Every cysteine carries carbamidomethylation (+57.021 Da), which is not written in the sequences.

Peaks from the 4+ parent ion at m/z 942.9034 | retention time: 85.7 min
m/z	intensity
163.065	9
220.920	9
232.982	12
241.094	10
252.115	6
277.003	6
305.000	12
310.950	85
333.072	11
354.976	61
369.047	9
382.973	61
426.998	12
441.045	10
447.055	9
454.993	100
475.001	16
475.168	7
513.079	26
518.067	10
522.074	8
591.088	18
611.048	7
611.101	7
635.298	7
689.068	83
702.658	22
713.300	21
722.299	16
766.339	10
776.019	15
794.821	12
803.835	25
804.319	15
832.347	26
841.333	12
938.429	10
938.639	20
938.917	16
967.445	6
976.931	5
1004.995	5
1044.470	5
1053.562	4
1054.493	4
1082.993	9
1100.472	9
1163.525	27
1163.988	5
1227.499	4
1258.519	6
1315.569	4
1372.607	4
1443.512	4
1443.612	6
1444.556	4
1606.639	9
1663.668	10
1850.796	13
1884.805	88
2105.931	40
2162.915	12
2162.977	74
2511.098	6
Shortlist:
  DNQQHM(ox)ATGTGTGGAYGPGTGTGGAYGQQGHAGM(ox)AGTGEK | possible, 60%
Explained peaks:
y8 766.339
y20 1850.796
y23 2105.931
y23+++ 702.658
y24 2162.977
y25++ 1163.525
y25+++ 776.019
y28 2511.098
b7 841.333
b12 1258.519
b15 1443.612
b15++ 722.299
b16 1606.639
b16++ 803.835
b17 1663.668
b17++ 832.347
y13-H2O++ 635.298
y21-H2O++ 967.445
y23-H2O++ 1044.470
b15-H2O++ 713.300
b16-H2O++ 794.821
precursor-NH3++++ 938.639
precursor++ 1884.805

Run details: Sample conditions: organism: Hordeum vulgare; material: seed embryo; extract: phosphopeptide enrichment (HAMMOC). The digesting enzyme was trypsin. Data acquired on TripleTOF 5600.